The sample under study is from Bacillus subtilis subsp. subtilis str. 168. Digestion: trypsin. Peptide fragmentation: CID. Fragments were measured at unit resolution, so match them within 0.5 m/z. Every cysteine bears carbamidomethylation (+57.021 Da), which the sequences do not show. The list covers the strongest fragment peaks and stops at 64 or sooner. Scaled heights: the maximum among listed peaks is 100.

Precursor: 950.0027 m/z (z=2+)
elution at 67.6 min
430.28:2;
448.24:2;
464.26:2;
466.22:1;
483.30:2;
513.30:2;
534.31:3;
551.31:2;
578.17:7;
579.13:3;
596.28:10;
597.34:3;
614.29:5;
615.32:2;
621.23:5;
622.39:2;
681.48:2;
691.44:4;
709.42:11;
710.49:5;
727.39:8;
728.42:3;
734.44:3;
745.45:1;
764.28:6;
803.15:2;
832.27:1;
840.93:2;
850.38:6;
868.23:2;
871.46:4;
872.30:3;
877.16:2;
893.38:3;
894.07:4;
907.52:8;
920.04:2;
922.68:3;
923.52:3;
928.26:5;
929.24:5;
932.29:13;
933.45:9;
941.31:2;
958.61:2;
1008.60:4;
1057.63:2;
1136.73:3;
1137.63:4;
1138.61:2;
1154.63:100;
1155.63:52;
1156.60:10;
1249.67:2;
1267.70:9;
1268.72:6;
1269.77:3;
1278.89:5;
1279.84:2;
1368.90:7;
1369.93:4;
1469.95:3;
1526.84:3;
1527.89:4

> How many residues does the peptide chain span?
18 residues long.

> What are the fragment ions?
| m/z | ion |
|---|---|
| 534.31 | y4 |
| 621.23 | y5 +S |
| 734.44 | y6 +I |
| 871.46 | y7 +H |
| 1057.63 | y9 +VS |
| 1154.63 | y10 +P |
| 1267.70 | y11 +I |
| 1368.90 | y12 +T |
| 1469.95 | y13 +T |
| 1526.84 | y14 +G |
| 745.45 | b8 |
| 1278.89 | b13 |
| 1136.73 | y10-H2O |
| 513.30 | b6-H2O |
| 614.29 | b7-H2O |
| 727.39 | b8-H2O |
| 923.52 | b10-H2O |
| 615.32 | b7-H2O isotope |
| 622.39 | y5 isotope |
| 728.42 | b8-H2O isotope |
| 1155.63 | y10 isotope |
| 1268.72 | y11 isotope |
| 1279.84 | b13 isotope |
| 1369.93 | y12 isotope |

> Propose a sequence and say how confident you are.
{"ISTAGTTIPVSHISSNWK": 0.99}

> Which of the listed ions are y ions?
y4, y5, y6, y7, y9, y10, y11, y12, y13 and y14.

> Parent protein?
Iron-uptake system-binding protein (feuA, P40409), residues 133 to 150.

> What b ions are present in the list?
b8 and b13.